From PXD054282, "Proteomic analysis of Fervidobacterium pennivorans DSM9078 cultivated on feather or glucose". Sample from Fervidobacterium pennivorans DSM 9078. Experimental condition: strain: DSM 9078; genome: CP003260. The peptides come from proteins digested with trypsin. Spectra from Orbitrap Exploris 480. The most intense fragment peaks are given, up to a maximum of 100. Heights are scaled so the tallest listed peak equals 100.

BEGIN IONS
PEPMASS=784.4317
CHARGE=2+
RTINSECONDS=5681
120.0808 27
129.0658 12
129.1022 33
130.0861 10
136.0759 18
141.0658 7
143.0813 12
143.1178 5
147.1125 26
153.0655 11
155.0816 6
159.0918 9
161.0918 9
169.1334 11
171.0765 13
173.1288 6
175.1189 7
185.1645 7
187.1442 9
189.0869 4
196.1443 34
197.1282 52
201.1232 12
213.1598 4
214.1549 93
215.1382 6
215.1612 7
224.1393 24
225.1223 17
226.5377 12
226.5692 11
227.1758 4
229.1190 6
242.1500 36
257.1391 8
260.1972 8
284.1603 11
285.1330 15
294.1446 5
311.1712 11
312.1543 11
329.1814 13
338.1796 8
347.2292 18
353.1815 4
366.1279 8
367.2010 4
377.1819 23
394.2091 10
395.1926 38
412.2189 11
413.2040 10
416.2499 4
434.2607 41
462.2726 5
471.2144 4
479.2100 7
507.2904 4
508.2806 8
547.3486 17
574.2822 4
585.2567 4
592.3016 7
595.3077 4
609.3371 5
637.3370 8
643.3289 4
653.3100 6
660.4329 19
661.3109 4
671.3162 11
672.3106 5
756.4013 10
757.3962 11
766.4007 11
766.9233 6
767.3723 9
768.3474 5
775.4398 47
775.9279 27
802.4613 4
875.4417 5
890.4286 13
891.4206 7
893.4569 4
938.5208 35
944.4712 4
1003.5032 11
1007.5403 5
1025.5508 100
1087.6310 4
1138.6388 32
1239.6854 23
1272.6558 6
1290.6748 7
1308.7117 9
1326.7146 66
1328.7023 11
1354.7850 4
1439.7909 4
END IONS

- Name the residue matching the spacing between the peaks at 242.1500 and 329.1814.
  Delta = 87.0314; match: serine (S) (residue mass 87.0320).

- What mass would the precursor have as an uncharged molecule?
  The neutral mass is 1566.849 Da, from (m/z − 1.00728) × 2.

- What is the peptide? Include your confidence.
  QLSTLSYDLLSSLK (firm)

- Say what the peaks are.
  129.10: y1-H2O, 130.09: y1-NH3, 136.08: Imm-Y, 147.11: y1, 161.09: ST-CO internal, 171.08: ST-H2O internal, 173.13: LS-CO internal, 187.14: TL-CO internal, 189.09: ST internal, 197.13: TL-H2O internal, 201.12: LS internal, 214.15: a2, 215.14: TL internal, 224.14: b2-H2O, 225.12: b2-NH3, 227.18: LL internal, 229.12: DL internal, 242.15: b2, 260.20: y2, 311.17: b3-H2O, 312.15: b3-NH3, 329.18: b3, 347.23: y3, 366.13: SYD internal, 412.22: b4-H2O, 413.20: b4-NH3, 416.25: y4-H2O, 434.26: y4, 547.35: y5, 660.43: y6, 890.43: b8-H2O, 938.52: y8, 1003.50: b9-H2O, 1007.54: y9-H2O, 1025.55: y9, 1138.64: y10, 1239.69: y11, 1308.71: y12-H2O, 1326.71: y12, 1439.79: y13